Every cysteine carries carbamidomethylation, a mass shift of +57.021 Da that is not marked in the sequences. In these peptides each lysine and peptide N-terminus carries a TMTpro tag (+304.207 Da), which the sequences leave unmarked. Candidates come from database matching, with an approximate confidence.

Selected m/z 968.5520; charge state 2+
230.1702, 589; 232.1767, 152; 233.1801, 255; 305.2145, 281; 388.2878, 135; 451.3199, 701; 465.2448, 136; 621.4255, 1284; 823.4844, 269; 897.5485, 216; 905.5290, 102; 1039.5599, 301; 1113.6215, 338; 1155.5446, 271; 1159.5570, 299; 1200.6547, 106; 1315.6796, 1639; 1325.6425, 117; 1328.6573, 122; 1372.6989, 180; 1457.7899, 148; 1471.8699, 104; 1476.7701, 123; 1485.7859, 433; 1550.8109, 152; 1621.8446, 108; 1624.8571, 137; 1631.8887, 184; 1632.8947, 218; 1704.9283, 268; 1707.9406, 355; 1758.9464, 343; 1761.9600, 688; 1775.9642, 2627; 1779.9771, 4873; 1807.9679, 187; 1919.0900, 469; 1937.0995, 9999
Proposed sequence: CKSESDGLK
Posterior probability: 0.99
Modifications: only the fixed ones | Theoretical neutral mass: 1935.0917 Da | Error: -1.2 ppm | Source protein: Titin (TTN, A0A9F5I8Y1) | Location: 2644-2652 | Observed mass: 1935.089 Da | Stretches of unproven order: S3-E4
Identified fragments:
  305.21 intact tag
  451.32 y1
  465.24 b1
  621.43 y3
  823.48 y5
  897.55 b2
  1039.56 y7
  1113.62 b4
  1200.65 b5
  1315.68 b6
  1372.70 b7
  1457.79 a8
  1471.87 y8
  1485.79 b8

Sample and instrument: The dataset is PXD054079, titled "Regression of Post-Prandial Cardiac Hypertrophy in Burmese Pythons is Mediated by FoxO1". Source organism: Python bivittatus. Recorded for this sample: material: heart ventricle tissue; mixed: pooled feeding timepoints (TMT multiplex). The protease used was trypsin. The peptides were measured on Q Exactive HF-X. Fragment m/z values are singly charged equivalents where a charge could be assigned, and as recorded otherwise.